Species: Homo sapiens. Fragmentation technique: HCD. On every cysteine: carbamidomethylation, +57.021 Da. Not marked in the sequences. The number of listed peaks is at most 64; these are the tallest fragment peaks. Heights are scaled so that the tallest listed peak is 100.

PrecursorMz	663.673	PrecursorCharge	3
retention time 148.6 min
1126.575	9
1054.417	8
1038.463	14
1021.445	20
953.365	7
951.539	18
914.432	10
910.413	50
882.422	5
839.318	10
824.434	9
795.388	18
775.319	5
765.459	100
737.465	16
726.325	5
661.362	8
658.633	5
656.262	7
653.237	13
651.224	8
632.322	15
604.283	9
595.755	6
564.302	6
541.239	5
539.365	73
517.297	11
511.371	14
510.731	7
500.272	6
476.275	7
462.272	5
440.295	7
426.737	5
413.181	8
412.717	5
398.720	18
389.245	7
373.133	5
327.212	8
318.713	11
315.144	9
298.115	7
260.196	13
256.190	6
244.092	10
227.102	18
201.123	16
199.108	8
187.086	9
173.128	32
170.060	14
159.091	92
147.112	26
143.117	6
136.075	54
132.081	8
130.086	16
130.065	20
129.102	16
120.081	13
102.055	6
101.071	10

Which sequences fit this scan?
AVRIVPEWQDYDQEIK (high)

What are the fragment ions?
Q immonium 101.071
E immonium 102.055
y1-H2O+ 129.102
y1-NH3+ 130.086
Y immonium 136.075
a2+ 143.117
y1+ 147.112
W immonium 159.091
int PE-CO 199.108
int PE 227.102
int QD 244.092
y2+ 260.196
int WQ 315.144
b6++ 318.713
b3+ 327.212
int DQE 373.133
int PEW 413.181
b4+ 440.295
b8++ 476.275
y4-NH3+ 500.272
y8-H2O++ 510.731
a5+ 511.371
y4+ 517.297
b5+ 539.365
int PEWQ 541.239
y5+ 632.322
int PEWQD 656.262
a7+ 737.465
b7+ 765.459
y6+ 795.388
y7+ 910.413
b8+ 951.539
y8-NH3+ 1021.445
y8+ 1038.463

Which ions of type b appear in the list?
b3, b4, b5, b6, b7 and b8.

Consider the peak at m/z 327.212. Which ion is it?
Peak m/z 327.212 -> b3+: the first 3 residues (AVR), charge 1+.